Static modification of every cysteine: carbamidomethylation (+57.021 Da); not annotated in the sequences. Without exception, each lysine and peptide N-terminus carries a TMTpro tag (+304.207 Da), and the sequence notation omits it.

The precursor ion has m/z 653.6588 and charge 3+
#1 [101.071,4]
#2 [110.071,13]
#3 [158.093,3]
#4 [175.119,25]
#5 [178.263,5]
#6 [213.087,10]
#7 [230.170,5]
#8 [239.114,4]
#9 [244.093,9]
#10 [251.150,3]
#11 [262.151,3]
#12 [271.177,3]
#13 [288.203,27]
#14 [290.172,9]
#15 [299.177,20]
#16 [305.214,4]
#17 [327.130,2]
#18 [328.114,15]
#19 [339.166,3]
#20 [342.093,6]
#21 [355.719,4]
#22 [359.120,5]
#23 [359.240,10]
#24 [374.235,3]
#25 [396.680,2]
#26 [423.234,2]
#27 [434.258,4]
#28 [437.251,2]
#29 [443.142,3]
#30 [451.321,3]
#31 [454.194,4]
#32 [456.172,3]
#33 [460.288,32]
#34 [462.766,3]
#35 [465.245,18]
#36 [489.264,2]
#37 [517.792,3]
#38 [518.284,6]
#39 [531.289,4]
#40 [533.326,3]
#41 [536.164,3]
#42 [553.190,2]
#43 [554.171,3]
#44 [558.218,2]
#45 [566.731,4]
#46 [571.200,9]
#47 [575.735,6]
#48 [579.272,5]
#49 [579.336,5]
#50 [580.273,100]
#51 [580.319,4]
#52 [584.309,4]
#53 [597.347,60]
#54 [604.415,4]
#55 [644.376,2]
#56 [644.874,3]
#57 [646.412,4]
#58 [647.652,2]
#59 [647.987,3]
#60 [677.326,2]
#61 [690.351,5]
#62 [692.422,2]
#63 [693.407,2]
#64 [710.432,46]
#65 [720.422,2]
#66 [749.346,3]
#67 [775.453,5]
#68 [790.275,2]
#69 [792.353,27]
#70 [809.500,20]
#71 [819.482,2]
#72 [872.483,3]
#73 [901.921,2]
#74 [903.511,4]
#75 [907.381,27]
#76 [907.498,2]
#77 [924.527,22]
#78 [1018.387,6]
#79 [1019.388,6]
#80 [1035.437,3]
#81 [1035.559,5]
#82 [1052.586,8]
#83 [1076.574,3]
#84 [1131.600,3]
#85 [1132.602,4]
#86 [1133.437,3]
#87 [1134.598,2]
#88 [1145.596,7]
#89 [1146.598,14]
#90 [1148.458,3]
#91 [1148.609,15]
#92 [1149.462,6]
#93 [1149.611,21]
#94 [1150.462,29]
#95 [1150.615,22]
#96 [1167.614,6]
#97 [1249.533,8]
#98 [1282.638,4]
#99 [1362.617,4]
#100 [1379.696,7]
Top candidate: CDPDDQDVIHTALR (prob. 99%)
PTMs: only the fixed ones
Formula: C75[13C]7H132N22[15N]2O29S
Calculated mass: 1957.9488 Da
Precursor mass error: +2.9 ppm
Cleavages seen: 13 of 13
Fragment annotation:
- b2, 580.273
- y5, 597.347
- y6, 710.432
- y4, 460.288
- b7, 1150.462
- b4, 792.353
- b5, 907.381
- y2, 288.203
- y1, 175.119
- y10-H2O+i, 1150.615
- y8, 924.527
- y10-H2O, 1149.611
- y7, 809.500
- y5²⁺, 299.177
- b1, 465.245
- int DPD, 328.114
- imm. H, 110.071
- int DP, 213.087
- y3, 359.240
- y5-H2O²⁺, 290.172
- int PDDQD, 571.200
- int DQ, 244.093
- b8, 1249.533
- y9, 1052.586
- y12, 1379.696
- y10, 1167.614
- y9-NH3²⁺, 518.284
- y9-NH3, 1035.559
- y5-H2O, 579.336
- y12²⁺, 690.351
- int DDQ, 359.120
- y5-NH3, 580.319
- whole tag, 305.214
- y6²⁺, 355.719
- y10²⁺, 584.309
- y11, 1282.638
- imm. Q, 101.071
- int HT, 239.114
- b9, 1362.617
- parent-NH3³⁺, 647.987
- int IH, 251.150
- b6, 1035.437
- int DPDD, 443.142
- y2-NH3, 271.177
- y1-NH3, 158.093
- int PDDQ, 456.172
- y9-H2O²⁺, 517.792
- b7-NH3, 1133.437
- y8²⁺, 462.766
- parent-H2O³⁺, 647.652
- b3, 677.326
- y6-H2O, 692.422
- int IHTA, 423.234
- a1, 437.251
- y6-NH3, 693.407
- y8-NH3, 907.498

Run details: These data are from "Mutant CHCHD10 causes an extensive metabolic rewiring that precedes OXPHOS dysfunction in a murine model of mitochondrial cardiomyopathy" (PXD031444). The sample was sourced from Mus musculus. The sample: material: heart. Digestion: trypsin. Acquisition: HCD on Orbitrap Fusion Lumos.